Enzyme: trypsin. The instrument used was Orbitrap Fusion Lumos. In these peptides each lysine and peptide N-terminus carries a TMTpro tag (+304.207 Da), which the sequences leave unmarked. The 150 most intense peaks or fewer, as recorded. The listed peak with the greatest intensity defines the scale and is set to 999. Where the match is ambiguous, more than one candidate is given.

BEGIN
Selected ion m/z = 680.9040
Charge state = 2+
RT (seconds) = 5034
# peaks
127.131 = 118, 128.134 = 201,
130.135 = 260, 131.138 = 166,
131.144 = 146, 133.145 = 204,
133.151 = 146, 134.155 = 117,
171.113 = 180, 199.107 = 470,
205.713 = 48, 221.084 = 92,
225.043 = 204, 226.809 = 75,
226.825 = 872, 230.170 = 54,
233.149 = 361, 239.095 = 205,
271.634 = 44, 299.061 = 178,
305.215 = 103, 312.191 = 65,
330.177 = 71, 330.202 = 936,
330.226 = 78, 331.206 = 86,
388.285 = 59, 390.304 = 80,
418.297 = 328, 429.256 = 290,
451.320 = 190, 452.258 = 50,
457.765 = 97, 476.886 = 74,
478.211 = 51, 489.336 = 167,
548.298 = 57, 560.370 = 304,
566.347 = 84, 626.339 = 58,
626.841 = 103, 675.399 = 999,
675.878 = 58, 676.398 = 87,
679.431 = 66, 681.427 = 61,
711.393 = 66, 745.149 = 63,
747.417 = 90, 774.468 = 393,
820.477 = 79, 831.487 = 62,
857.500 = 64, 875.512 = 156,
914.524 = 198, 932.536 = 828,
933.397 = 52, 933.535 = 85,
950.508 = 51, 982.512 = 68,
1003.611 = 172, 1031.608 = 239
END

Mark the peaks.
y_2 +TL	233.149
y_3 +P	330.202
b_1 +L	418.297
b_2 +A	489.336
b_3 +A	560.370
b_4 +D	675.399
b_5 +V	774.468
b_6 +T	875.512
b_7 +G	932.536
b_8 +V	1031.608
y_3-18	312.191
b_6-18	857.500
b_7-18	914.524
a_1	390.304
a_8	1003.611
internal PT-28	171.113
internal PT	199.107
cleaved tag	305.215
reporter	127.131
reporter	128.134
reporter	130.135
reporter	131.138
reporter	131.144
reporter	133.145
reporter	133.151
reporter	134.155
y_3 M+1	331.206
b_4 M+1	676.398
b_7 M+1	933.535

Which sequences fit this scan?
LAADVTGVPTL - 99%

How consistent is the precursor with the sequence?
Calculated m/z 680.9040 implies an error of 0.0 ppm.

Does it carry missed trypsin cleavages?
Zero missed sites.